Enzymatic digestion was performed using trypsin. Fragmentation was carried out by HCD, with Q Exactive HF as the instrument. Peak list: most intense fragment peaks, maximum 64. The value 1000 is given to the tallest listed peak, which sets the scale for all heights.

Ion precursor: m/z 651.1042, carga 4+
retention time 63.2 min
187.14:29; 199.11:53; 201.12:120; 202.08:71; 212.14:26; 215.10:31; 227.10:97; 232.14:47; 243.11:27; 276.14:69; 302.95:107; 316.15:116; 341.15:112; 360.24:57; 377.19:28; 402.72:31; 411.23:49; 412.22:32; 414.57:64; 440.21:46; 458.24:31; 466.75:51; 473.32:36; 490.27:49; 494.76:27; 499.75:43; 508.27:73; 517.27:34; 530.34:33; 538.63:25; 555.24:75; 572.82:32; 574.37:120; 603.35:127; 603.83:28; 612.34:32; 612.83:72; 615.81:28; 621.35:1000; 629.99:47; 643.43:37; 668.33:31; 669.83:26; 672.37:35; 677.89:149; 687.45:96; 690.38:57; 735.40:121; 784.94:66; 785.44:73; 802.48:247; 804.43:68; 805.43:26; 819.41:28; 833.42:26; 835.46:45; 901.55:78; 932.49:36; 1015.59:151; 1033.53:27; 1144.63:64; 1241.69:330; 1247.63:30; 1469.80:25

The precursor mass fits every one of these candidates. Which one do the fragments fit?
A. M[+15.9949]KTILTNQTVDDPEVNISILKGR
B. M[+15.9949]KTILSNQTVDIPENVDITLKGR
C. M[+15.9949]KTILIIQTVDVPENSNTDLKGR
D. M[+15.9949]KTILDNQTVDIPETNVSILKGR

Choice B, M[+15.9949]KTILSNQTVDIPENVDITLKGR. Matched b and y ions by option: 7 for A, 30 for B, 8 for C and 7 for D.

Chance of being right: 0.99
Peak annotations: 232.14 y2; 360.24 y3; 473.32 y4; 574.37 y5; 687.45 y6; 802.48 y7; 901.55 y8; 1015.59 y9; 1144.63 y10; 572.82 y10^2; 1241.69 y11; 621.35 y11^2; 414.57 y11^3; 677.89 y12^2; 1469.80 y13; 735.40 y13^2; 784.94 y14^2; 835.46 y15^2; 276.14 b2; 377.19 b3; 490.27 b4; 603.35 b5; 690.38 b6; 804.43 b7; 402.72 b7^2; 932.49 b8; 466.75 b8^2; 1033.53 b9; 517.27 b9^2; 1247.63 b11; 612.34 y11-18^2; 612.83 y11-17^2; 212.14 b2-64; 672.37 b6-18; 458.24 b8-17^2; 508.27 b9-18^2; 615.81 b11-17^2; 199.11 PE-28 internal; 201.12 LS internal; 202.08 SN internal; 215.10 VD internal; 227.10 PE internal; 243.11 NQ internal; 316.15 TVD internal; 341.15 PEN internal; 440.21 PENV internal; 555.24 PENVD internal; 668.33 PENVDI internal; 785.44 y14^2 isotope